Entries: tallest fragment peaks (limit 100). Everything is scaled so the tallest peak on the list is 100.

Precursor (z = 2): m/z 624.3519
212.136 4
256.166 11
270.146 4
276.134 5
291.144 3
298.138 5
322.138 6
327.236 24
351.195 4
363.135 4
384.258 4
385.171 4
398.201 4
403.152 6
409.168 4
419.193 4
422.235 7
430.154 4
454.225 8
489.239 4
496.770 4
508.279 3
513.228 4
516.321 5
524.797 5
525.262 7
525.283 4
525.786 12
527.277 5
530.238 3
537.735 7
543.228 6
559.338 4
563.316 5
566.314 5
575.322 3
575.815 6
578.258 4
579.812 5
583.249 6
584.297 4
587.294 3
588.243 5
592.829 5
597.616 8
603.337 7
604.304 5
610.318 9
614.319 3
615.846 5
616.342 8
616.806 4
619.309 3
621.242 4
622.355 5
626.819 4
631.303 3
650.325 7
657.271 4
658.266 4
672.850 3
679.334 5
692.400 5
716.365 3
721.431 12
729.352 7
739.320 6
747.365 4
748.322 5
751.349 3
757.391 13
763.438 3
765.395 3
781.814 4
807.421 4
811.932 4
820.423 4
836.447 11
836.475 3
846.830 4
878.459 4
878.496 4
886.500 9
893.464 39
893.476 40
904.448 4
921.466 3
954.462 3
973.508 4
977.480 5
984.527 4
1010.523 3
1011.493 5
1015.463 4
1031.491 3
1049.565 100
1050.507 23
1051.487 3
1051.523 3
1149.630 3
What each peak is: 422.235 -> y4; 622.355 -> y6 +TV; 721.431 -> y7 +V; 836.447 -> y8 +D; 893.476 -> y9 +G; 496.770 -> y10++ +V; 1049.565 -> y11 +G; 525.283 -> y11++; 256.166 -> b3 +VVG; 527.277 -> b6 +VGD; 566.314 -> y12-NH3++; 615.846 -> parent-NH3++; 276.134 -> internal FGA
Call: VVGVGDVTVFGAK
Match probability: 99%
Next best: -
Modified residues: none
Chemical formula: C57H94N14O17
Calculated monoisotopic mass: 1246.6921 Da
Species: Flavobacterium johnsoniae

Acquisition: The sample originates from Flavobacterium johnsoniae. Outer membrane or OMV proteins digested by FASP with trypsin; nanoLC (C18 Aurora 25 cm, 60 min gradient) on timsTOF Pro with DDA-PASEF. Sample details: medium: CYE medium. The proteins underwent trypsin digestion. The measurements were made on timsTOF Pro.